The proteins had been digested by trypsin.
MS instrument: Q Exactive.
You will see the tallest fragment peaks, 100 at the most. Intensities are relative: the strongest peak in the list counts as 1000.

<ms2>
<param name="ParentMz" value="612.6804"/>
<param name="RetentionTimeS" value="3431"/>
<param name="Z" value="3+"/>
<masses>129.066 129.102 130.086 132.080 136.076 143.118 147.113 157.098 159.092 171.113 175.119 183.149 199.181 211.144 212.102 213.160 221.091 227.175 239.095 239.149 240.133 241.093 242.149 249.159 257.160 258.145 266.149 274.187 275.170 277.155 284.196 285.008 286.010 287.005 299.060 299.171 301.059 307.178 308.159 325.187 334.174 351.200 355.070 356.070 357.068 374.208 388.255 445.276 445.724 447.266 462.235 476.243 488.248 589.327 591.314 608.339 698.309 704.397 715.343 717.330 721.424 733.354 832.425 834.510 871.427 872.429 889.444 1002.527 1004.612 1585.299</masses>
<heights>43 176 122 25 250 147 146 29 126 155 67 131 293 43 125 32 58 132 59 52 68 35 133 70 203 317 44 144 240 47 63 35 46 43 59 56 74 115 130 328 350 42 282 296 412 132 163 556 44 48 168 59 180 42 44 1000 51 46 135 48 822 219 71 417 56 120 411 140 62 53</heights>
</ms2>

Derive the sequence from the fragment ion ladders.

The precursor is at m/z 612.6804, its charge is 3+, and its neutral mass is 1835.019 Da.

With water plus a proton (19.018) as the starting point, the y ladder from the C-terminus reads:
y1 147.113: +128.095 = K
y2 275.170: +128.057 = Q
y3 388.255: +113.085 = L/I
y4 445.276: +57.021 = G
y5 608.339: +163.063 = Y
y6 721.424: +113.085 = L/I
y7 834.510: +113.086 = L/I
y9 1004.612: +170.102 = a gap that could be A + V, or G + L/I
Step from the last y ion to MH+: 831.41 = an unassigned stretch

The b-ion series, read from the N-terminus, with a start of 1.007 (one proton):
b2 212.102: +211.095 = a gap that could be N + P
b3 325.187: +113.085 = L/I
b4 488.248: +163.061 = Y
b? 733.354: +245.106 = an unassigned stretch
b? 832.425: +99.071 = V
b? 889.444: +57.019 = G
b? 1002.527: +113.083 = L/I

So far the sequence reads <gap 211.095>LY<gap 245.106>VGLLLYGLQK, with masses in place of the unread parts. Read L as L or I.

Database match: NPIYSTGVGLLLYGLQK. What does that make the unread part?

211.095 = NP (calculated 211.096)
245.106 = STG (calculated 245.101)
The whole peptide comes to 1835.019 Da, against 1835.019 measured.

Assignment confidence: 99%
Matched peaks:
129.102 → y1-H2O
130.086 → y1-NH3
136.076 → immonium Y
143.118 → int(GL-CO)
147.113 → y1
157.098 → int(GV)
171.113 → int(GL)
183.149 → int(PI-CO)
199.181 → int(LL-CO)
211.144 → int(PI)
212.102 → b2
221.091 → int(YG)
227.175 → int(LL)
242.149 → int(LQ)
249.159 → int(IY-CO)
257.160 → y2-H2O
258.145 → y2-NH3
275.170 → y2
277.155 → int(IY)
284.196 → int(GLL)
299.171 → int(GLQ)
307.178 → b3-H2O
308.159 → b3-NH3
325.187 → b3
334.174 → int(LYG)
374.208 → int(PIY)
388.255 → y3
445.276 → y4
462.235 → int(YGLQ)
488.248 → b4
591.314 → y5-NH3
608.339 → y5
704.397 → y6-NH3
715.343 → b7-H2O
721.424 → y6
733.354 → b7
832.425 → b8
834.510 → y7
871.427 → b9-H2O
889.444 → b9
1002.527 → b10
1004.612 → y9